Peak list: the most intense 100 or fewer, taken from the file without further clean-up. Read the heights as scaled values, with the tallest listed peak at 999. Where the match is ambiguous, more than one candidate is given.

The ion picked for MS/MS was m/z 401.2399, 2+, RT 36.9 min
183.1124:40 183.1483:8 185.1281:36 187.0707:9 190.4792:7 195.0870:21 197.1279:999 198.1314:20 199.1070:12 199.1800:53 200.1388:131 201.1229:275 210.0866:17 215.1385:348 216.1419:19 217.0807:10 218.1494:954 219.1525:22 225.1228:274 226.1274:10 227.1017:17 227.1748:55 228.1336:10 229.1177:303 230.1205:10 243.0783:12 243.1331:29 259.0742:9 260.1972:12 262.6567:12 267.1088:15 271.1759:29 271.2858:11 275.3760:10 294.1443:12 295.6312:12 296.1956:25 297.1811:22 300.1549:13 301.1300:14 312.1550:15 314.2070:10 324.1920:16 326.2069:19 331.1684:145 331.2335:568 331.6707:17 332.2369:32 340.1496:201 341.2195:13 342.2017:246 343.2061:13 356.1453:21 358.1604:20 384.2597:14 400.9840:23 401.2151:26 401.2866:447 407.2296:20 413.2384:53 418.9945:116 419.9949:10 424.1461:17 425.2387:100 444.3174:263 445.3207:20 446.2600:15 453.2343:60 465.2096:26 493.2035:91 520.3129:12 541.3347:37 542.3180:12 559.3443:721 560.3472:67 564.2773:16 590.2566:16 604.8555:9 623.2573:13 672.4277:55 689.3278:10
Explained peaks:
| m/z | ion |
|---|---|
| 218.15 | y(2) |
| 559.34 | y(5) |
| 331.23 | y(3) |
| 215.14 | a(2) |
| 229.12 | LD internal |
| 201.12 | y(2)-NH3 |
| 225.12 | b(2)-H2O |
| 444.32 | y(4) |
| 342.20 | LDL internal |
| 340.15 | b(3)-H2O |
| 200.14 | y(2)-H2O |
| 560.35 | y(5) 13C |
| 453.23 | b(4)-H2O |
| 227.17 | LL internal |
| 672.43 | y(6) |
| 199.18 | LL-CO internal |
| 413.24 | DLLA internal |
| 541.33 | y(5)-H2O |
| 185.13 | LA internal |
| 332.24 | y(3) 13C |
| 243.13 | b(2) |
| 219.15 | y(2) 13C |
| 445.32 | y(4) 13C |
| 358.16 | b(3) |
| 216.14 | a(2) 13C |
| 343.21 | LDL internal 13C |
| 542.32 | y(5)-NH3 |
| 230.12 | LD internal 13C |
| 314.21 | y(3)-NH3 |
| 226.13 | b(2)-H2O 13C |
Candidate peptides:
1) ELDLLAK 98%
PTMs: none; Molecular formula: C36H64N8O12; Precursor error: +1.1 ppm; Intensity explained: 65%; Bond coverage: 5 of 6; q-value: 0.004; Neutral mass: 800.465 Da

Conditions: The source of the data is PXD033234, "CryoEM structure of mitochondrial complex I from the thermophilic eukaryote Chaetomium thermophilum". The sample analysed here came from Thermochaetoides thermophila. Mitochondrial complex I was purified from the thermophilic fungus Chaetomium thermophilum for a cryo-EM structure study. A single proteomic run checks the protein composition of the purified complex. The sample: material: purified mitochondrial complex I. The digestion used trypsin. The instrument was Orbitrap Fusion Lumos, and the fragmentation method was HCD.